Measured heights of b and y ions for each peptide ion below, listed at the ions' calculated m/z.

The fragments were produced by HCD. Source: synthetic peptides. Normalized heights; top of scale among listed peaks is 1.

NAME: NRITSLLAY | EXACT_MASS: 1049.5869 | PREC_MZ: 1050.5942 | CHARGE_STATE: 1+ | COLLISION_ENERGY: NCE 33
253.1183 Th, 0.036 y2
271.1513 Th, 0.583 b2
366.2024 Th, 0.055 y3
384.2354 Th, 0.211 b3
485.2831 Th, 0.147 b4
572.3151 Th, 0.203 b5
685.3992 Th, 0.354 b6
798.4832 Th, 0.633 b7
869.5203 Th, 1.000 b8
936.5513 Th, 0.091 y8

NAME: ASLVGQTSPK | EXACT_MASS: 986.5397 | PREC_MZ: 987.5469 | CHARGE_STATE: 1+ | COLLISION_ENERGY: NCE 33
147.1128 Th, 0.104 y1
244.1656 Th, 0.794 y2
272.1605 Th, 0.370 b3
331.1976 Th, 0.734 y3
371.2289 Th, 0.421 b4
428.2504 Th, 0.122 b5
432.2453 Th, 0.555 y4
556.3090 Th, 0.150 b6
560.3038 Th, 0.216 y5
617.3253 Th, 1.000 y6
657.3566 Th, 0.139 b7
716.3937 Th, 0.376 y7
744.3887 Th, 0.116 b8
829.4778 Th, 0.173 y8
916.5098 Th, 0.099 y9

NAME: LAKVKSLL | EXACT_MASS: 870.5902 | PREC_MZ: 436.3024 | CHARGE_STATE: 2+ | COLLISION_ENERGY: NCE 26
132.1019 Th, 0.309 y1
185.1284 Th, 0.469 b2
245.1860 Th, 0.091 y2
270.6970 Th, 0.004 b5²⁺
313.2234 Th, 0.074 b3
314.2130 Th, 0.040 b6²⁺
332.2180 Th, 0.033 y3
344.2418 Th, 1.000 y6²⁺
370.7551 Th, 0.390 b7²⁺
379.7604 Th, 0.937 y7²⁺
412.2918 Th, 0.173 b4
460.3130 Th, 0.198 y4
540.3868 Th, 0.047 b5
559.3813 Th, 0.355 y5
627.4188 Th, 0.206 b6
687.4763 Th, 0.490 y6
740.5029 Th, 0.122 b7
758.5134 Th, 0.310 y7